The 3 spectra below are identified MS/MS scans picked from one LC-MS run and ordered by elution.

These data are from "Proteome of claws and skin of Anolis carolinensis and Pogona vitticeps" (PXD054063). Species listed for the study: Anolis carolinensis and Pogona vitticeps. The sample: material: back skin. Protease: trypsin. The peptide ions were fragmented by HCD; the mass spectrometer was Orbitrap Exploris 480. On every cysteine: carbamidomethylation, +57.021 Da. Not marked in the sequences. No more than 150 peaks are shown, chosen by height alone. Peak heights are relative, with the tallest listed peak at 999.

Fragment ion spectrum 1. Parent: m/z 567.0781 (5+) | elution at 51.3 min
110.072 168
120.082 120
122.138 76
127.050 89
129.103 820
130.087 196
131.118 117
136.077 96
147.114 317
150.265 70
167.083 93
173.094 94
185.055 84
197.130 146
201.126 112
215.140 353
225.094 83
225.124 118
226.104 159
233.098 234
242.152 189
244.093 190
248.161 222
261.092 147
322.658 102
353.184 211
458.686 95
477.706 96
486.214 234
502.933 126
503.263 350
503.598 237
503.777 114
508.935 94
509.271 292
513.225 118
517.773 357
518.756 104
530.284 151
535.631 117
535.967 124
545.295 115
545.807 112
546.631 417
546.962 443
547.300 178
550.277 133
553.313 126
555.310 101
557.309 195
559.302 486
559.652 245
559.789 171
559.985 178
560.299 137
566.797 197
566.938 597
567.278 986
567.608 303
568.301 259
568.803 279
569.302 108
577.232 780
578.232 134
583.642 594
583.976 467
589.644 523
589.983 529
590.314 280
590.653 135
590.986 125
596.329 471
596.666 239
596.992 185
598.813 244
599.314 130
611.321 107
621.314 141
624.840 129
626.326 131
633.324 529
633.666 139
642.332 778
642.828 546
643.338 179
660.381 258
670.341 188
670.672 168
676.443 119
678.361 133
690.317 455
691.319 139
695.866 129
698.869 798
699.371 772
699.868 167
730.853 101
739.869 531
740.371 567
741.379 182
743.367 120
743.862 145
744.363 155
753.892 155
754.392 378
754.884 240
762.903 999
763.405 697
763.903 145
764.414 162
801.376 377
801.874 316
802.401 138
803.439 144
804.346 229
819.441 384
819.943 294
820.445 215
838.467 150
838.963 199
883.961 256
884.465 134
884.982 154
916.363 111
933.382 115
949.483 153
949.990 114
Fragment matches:
ion	m/z
y1	147.114
y2	248.161
y10++	530.284
y11++	598.813
y12++	642.332
y13++	698.869
y14++	762.903
y14+++	508.935
y15++	819.441
y15+++	546.631
y16++	883.961
y16+++	589.644
y17++	949.483
y17+++	633.324
b5	577.232
b6	690.317
y1-H2O	129.103
y1-NH3	130.087
y14-H2O++	753.892
y14-NH3++	754.392
b8-NH3	916.363
b8-NH3++	458.686
imm(H)	110.072
y14+++ 13C	509.271
y15+++ 13C	546.962
y15+++ 13C2	547.300
b5 13C	578.232
y16+++ 13C	589.983
y16+++ 13C2	590.314
y16+++ 13C3	590.653
y11++ 13C	599.314
y12++ 13C	642.828
b6 13C	691.319
y13++ 13C	699.371
y13++ 13C2	699.868
y14++ 13C	763.405
y14++ 13C2	763.903
y15++ 13C	819.943
y15++ 13C2	820.445
y16++ 13C	884.465
y17++ 13C	949.990
Proposed sequence: KM[+15.9949]EGDLNEMEIQLSHANRQAAEATK via the M+1 peak, confident, 98%
Modified residues: oxidation on M2

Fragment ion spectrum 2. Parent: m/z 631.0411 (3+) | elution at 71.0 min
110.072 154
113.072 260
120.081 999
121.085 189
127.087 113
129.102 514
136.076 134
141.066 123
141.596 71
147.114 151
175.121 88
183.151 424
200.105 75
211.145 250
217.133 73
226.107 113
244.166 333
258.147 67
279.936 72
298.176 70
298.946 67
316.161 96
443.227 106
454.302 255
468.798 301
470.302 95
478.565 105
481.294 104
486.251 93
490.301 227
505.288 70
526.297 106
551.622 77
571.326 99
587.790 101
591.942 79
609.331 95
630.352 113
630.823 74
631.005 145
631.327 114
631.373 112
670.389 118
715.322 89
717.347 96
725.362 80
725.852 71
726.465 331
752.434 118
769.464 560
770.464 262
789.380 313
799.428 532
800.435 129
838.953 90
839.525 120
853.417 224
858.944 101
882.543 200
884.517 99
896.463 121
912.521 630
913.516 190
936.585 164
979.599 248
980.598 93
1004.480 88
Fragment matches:
ion	m/z
y1	147.114
y2	244.166
y4	454.302
y7	769.464
y8	882.543
y9	979.599
y9++	490.301
b5	443.227
b6	571.326
b7	670.389
b8	799.428
b9	912.521
b10++	505.288
y1-H2O	129.102
y7-NH3	752.434
y9-H2O++	481.294
a9	884.517
int LSG	258.147
int PLS	298.176
int SGK[+43.0058]	316.161
int LKVE	470.302
int PLSGK[+43.0058]	526.297
y7 13C	770.464
b8 13C	800.435
b9 13C	913.516
y9 13C	980.598
Proposed sequence: AGSNLKVEIPLSGK[+43.0058]PLPK, probable, 90%
Modified residues: carbamylation on K14

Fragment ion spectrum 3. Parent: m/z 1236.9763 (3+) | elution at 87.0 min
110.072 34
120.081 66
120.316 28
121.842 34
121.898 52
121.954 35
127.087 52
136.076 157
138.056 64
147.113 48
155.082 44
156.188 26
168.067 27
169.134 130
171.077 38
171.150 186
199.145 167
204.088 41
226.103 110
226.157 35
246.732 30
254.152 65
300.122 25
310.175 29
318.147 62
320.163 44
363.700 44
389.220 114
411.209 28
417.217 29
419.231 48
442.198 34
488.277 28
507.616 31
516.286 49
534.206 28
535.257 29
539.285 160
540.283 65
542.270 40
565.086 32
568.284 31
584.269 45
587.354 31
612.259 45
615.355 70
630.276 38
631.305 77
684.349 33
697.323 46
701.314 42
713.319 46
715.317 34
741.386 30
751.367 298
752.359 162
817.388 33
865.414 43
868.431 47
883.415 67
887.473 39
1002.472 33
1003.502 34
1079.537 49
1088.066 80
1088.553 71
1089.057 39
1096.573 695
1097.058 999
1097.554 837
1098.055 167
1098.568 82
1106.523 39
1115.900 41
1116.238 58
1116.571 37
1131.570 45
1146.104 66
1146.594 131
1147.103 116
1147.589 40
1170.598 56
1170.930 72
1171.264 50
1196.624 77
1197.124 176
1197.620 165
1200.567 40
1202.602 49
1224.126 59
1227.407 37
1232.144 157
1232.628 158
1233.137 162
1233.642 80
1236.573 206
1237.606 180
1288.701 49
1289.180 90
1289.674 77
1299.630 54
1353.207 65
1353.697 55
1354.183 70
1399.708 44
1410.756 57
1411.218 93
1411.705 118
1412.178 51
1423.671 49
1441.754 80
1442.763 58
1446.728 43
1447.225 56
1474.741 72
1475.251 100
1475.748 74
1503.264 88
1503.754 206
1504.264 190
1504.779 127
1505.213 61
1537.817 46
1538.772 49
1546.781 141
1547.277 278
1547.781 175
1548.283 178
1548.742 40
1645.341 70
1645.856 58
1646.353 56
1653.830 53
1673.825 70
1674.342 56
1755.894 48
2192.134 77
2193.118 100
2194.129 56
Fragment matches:
ion	m/z
y1	147.113
y2	310.175
y4	539.285
y6	751.367
y19	2192.134
y19++	1096.573
y20++	1146.104
y21++	1196.624
y22++	1232.144
y23++	1288.701
y24++	1353.207
y27++	1474.741
y28++	1503.264
y29++	1546.781
y32+++	1115.900
b2	199.145
b4	419.231
b5	516.286
b6	615.355
b10	887.473
y9-H2O	1088.553
y19-NH3++	1088.066
a2	171.150
int GPV	254.152
int YGP	318.147
int VYG	320.163
int VYGP	417.217
int QPDT	442.198
imm(Y)	136.076
y32+++ 13C	1116.238
y32+++ 13C2	1116.571
y21++ 13C	1197.124
y21++ 13C2	1197.620
y24++ 13C	1353.697
y27++ 13C	1475.251
y27++ 13C2	1475.748
y28++ 13C	1503.754
y28++ 13C2	1504.264
y29++ 13C	1547.277
y29++ 13C2	1547.781
y29++ 13C3	1548.283
Proposed sequence: VVYGPVSGGADELATVPGNTNYAVLRNLQPDTQYK via the M+2 peak, probable, 95%
Modified residues: none